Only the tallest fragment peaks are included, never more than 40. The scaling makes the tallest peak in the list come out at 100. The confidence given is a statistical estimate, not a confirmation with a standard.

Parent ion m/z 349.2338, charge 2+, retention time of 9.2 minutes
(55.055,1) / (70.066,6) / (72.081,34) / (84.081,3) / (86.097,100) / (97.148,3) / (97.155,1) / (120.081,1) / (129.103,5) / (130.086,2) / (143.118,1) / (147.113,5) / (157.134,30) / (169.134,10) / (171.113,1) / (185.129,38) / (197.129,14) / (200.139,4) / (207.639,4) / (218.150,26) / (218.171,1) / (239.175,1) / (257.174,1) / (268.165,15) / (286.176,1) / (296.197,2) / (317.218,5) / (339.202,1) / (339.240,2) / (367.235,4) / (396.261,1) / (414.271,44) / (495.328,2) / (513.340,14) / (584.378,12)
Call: LAVPVAK, confident, 99%
Modified residues: none
Formula: C33H60N8O8
Explained intensity: 96%
Backbone bonds with an ion: 6 of 6
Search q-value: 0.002
Observed mass: 696.453 Da
Residues whose order the peaks leave open: none
Interpreted peaks: 86.097 = L/I immonium | 414.271 = y4 | 185.129 = b2 | 72.081 = V immonium | 157.134 = a2 | 218.150 = y2 | 268.165 = internal-AVP | 197.129 = internal-VP | 513.340 = y5 | 584.378 = y6 | 169.134 = internal-VP-CO | 70.066 = P immonium | 129.103 = y1-H2O | 147.113 = y1 | 317.218 = y3 | 200.139 = y2-H2O | 207.639 = y4 2+ | 367.235 = internal-AVPV | 84.081 = K-NH3 immonium | 296.197 = internal-VPV | 130.086 = y1-NH3 | 396.261 = y4-H2O | 143.118 = internal-AV-CO | 257.174 = y5 2+ | 171.113 = internal-AV

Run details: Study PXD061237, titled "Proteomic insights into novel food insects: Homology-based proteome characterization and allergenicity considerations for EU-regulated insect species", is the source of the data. Recorded for this sample: material: dried whole insect powder. The enzyme used for digestion was trypsin. Run on Q Exactive HF.